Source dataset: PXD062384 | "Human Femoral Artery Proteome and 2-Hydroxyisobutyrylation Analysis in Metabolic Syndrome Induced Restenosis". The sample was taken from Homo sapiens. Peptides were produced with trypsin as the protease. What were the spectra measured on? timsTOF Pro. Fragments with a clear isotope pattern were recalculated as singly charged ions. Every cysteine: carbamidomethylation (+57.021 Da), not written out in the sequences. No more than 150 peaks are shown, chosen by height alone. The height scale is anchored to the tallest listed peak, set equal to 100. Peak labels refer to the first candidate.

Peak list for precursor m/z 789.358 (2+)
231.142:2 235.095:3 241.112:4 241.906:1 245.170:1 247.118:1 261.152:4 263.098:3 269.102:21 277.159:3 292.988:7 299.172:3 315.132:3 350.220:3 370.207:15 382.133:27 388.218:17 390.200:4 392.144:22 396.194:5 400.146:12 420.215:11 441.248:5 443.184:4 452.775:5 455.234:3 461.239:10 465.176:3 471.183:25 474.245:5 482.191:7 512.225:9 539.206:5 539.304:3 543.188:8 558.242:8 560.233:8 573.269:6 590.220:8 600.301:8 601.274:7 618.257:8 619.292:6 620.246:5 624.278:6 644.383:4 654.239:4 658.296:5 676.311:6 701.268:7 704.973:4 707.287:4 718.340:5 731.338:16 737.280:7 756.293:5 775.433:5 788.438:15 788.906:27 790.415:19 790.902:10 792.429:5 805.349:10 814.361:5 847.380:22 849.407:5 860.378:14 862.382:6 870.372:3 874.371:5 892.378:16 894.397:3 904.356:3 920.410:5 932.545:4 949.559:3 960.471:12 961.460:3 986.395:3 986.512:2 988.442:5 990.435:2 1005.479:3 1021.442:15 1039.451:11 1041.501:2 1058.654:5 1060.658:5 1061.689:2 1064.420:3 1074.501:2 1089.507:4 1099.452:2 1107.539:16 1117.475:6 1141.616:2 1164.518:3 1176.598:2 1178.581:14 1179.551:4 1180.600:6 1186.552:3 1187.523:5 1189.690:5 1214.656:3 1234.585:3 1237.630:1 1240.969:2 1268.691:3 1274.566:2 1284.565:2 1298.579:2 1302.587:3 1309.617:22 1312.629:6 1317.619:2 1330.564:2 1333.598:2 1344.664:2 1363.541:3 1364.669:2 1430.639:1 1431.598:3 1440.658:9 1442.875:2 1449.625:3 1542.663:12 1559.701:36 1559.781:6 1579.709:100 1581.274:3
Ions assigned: 390.200 is y3 +NEK, 461.239 is y4 +A, 718.340 is y6 +QE, 847.380 is y7 +E, 960.471 is y8 +I, 1107.539 is y9 +F, 1178.581 is y10 +A, 1309.617 is y11 +M, 1440.658 is y12 +M, 269.102 is b2 +HM, 400.146 is b3 +M, 471.183 is b4 +A, 618.257 is b5 +F, 731.338 is b6 +I, 860.378 is b7 +E, 988.442 is b8 +Q, 1117.475 is b9 +E, 1302.587 is b11 +AN, 1431.598 is b12 +E, 1089.507 is y9-H2O, 382.133 is b3-H2O, 1284.565 is b11-H2O, 707.287 is b12-H2O++, 241.112 is a2, 1274.566 is a11, 315.132 is internal EAN
Assignment: HMMAFIEQEANEK
Estimated probability: 99%
Modifications: none | Calculated monoisotopic mass: 1576.7014 Da | Backbone bonds with an ion: 12 of 12